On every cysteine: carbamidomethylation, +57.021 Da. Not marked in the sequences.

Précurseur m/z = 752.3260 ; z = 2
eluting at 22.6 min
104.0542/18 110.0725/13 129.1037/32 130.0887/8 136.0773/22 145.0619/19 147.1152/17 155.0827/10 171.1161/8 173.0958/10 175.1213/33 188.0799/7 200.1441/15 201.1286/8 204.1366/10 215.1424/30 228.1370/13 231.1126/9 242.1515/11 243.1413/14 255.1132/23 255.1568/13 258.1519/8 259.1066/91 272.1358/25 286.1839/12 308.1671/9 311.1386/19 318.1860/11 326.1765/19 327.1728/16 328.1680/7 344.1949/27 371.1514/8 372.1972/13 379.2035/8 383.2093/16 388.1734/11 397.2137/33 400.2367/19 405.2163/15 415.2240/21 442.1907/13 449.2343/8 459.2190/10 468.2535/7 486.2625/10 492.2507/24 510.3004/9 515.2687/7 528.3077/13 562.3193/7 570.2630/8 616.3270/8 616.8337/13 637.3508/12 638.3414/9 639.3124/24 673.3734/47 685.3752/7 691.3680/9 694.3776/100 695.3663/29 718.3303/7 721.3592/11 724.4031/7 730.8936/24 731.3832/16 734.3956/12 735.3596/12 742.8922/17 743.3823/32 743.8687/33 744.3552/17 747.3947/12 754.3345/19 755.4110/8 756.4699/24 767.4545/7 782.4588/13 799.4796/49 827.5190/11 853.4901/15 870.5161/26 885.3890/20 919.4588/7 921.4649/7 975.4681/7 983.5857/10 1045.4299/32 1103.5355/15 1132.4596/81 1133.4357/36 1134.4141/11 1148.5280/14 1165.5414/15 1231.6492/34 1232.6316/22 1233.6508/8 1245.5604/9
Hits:
* SGNISCMDFSSNGK, probability 99%
Formula: C59H94N18O24S2
Precursor error: +16.3 ppm
Explained intensity: 28%
Bond coverage: 12 of 13
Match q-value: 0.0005
From protein: Transducin beta-like protein 2 (TBL2, Q9Y4P3)
Location: 90-103
Organism: Homo sapiens
Observed mass: 1502.637 Da
Assigned peaks:
104.0542 → M immonium
129.1037 → y1-H2O
130.0887 → y1-NH3
145.0619 → b2
147.1152 → y1
204.1366 → y2
231.1126 → a3
259.1066 → b3
318.1860 → y3
344.1949 → a4
372.1972 → b4
405.2163 → y4
442.1907 → b5-NH3
459.2190 → b5
492.2507 → y5
639.3124 → y6
754.3345 → y7
885.3890 → y8
1045.4299 → y9
1132.4596 → y10
1245.5604 → y11

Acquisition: Source species: Homo sapiens. Experimental condition: strain: HK-2; material: cells. Peptides were produced with trypsin as the protease. Acquisition details: instrument Q Exactive, fragmentation HCD.